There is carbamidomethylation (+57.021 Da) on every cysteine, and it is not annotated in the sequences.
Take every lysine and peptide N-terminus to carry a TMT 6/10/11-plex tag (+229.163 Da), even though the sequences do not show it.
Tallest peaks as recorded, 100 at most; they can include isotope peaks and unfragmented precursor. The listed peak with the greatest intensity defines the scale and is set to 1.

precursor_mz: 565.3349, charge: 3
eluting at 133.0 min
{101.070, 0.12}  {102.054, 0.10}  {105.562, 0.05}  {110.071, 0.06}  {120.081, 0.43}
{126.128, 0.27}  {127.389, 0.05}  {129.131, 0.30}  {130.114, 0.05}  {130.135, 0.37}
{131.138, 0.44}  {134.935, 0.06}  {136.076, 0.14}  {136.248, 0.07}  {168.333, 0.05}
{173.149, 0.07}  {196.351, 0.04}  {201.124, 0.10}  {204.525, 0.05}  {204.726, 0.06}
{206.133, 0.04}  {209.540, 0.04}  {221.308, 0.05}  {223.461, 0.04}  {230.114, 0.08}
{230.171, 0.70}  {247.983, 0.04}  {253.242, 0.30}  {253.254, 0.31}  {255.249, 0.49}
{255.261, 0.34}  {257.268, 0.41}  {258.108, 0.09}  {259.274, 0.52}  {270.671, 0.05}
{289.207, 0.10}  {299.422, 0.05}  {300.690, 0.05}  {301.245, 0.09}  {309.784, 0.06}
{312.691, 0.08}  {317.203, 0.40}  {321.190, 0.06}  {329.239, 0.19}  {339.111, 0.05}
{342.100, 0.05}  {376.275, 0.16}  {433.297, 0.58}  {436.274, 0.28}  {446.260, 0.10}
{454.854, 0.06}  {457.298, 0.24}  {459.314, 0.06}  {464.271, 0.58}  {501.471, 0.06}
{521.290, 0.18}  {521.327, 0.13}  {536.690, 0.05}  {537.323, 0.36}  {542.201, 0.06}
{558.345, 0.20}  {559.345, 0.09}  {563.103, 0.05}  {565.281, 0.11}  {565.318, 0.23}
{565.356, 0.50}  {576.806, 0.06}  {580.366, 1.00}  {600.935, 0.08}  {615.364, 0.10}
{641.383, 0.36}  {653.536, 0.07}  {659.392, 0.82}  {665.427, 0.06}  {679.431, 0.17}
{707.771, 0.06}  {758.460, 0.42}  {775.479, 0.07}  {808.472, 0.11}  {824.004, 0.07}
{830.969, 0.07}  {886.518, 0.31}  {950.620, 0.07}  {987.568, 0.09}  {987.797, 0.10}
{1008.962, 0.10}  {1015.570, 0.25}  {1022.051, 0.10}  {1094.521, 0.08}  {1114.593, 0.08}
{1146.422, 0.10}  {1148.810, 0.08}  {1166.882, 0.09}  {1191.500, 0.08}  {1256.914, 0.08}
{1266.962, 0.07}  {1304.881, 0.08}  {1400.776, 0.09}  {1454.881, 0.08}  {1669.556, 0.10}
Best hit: VQTTVQEVFGK, probability 0.99
Elemental formula: C71[13C]8H130N16[15N]2O22; Theoretical neutral mass: 1692.9816 Da; Precursor error: +0.7 ppm; Explained intensity: 45%; Cleavages seen: 10 of 10; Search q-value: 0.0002; From protein: Molecular chaperone DnaK (MGAL_10B029984, A0A8B6FW92); Location: 393-403
Ions assigned: y1 = 376.275, y2 = 433.297, y3 = 580.366, y4 = 679.431, y5 = 808.472, b1 = 329.239, b2 = 457.298, b3 = 558.345, b4 = 659.392, b5 = 758.460, b6 = 886.518, b7 = 1015.570, b4-H2O = 641.383, a1 = 301.245, a7 = 987.568, imm. Q = 101.070, imm. E = 102.054, imm. F = 120.081, tag ion = 230.171, reporter = 126.128, reporter = 129.131, reporter = 130.135, reporter = 131.138, b3 isotope = 559.345

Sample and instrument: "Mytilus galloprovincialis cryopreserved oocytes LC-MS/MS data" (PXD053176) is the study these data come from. Sample species: Mytilus galloprovincialis. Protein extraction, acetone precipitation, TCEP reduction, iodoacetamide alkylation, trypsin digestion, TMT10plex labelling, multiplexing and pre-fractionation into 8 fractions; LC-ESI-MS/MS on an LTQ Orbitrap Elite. Sample details: material: oocytes; multiplexed conditions: seawater control, DMSO 1.5 M, ethylene glycol 1.5 M, each cryoprotectant with flash freezing or monitored slow freezing; fraction: 6. The proteins underwent trypsin digestion. Note that the instrument was LTQ Orbitrap Elite.